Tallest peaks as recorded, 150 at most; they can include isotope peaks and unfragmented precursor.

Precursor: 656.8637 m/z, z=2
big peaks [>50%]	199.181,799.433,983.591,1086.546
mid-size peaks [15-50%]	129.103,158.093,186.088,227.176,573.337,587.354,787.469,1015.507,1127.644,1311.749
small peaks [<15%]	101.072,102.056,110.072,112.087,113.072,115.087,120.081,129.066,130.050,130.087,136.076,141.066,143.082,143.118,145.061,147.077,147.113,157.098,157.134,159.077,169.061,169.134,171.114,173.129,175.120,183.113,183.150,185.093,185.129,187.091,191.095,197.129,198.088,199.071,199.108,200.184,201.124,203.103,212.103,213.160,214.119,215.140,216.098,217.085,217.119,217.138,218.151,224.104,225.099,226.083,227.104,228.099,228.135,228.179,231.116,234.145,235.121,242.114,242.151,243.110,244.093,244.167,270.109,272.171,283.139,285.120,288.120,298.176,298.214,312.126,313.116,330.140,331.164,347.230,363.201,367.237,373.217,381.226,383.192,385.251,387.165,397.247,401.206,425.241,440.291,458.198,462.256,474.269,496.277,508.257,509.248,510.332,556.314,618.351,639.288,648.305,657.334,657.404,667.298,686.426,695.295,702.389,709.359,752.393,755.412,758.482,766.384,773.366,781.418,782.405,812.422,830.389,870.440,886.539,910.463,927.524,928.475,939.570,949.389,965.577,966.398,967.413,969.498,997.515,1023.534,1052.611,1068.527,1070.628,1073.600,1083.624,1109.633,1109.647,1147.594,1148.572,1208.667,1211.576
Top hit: NAGSPVTVITTPR
How sure: almost certain
Monoisotopic mass: 1311.7147 Da; Matched intensity: 37%; Cleavages seen: 11 of 12; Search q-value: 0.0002; Source protein: DSBA-like thioredoxin domain protein (SRIMR7_29765, A0ABY3Z9Y3); Neutral mass: 1311.713 Da
Explained peaks: y(1) +R = 175.120; y(2) +P = 272.171; y(3) +T = 373.217; y(4) +T = 474.269; y(5) +I = 587.354; y(6) +V = 686.426; y(7) +T = 787.469; y(8) +V = 886.539; y(9) +P = 983.591; y(10) +S = 1070.628; y(11) +G = 1127.644; b(2) +NA = 186.088; b(3) +G = 243.110; b(4) +S = 330.140; y(9)-H2O = 965.577; y(10)-H2O = 1052.611; y(11)-H2O = 1109.633; b(2)-NH3 = 169.061; b(3)-H2O = 225.099; b(3)-NH3 = 226.083; b(4)-NH3 = 313.116; b(6)-H2O = 508.257; b(8)-NH3 = 709.359; a(2) = 158.093; internal AGS-H2O = 198.088; internal AGS = 216.098; internal GSP-H2O = 224.104; internal GSP = 242.114; internal PVT = 298.176; internal PVTV = 397.247; internal PVTVI = 510.332; imm R-NH3 = 112.087; b(2) iso1 = 187.091

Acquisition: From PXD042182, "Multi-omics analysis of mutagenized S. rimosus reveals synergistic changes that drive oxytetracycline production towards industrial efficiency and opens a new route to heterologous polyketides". The sample derives from Streptomyces rimosus subsp. rimosus. Sample conditions: material: cells. Protease for the digest: trypsin. The instrument used was Q Exactive HF. The software merged each recognised isotope cluster into one peak at charge 1.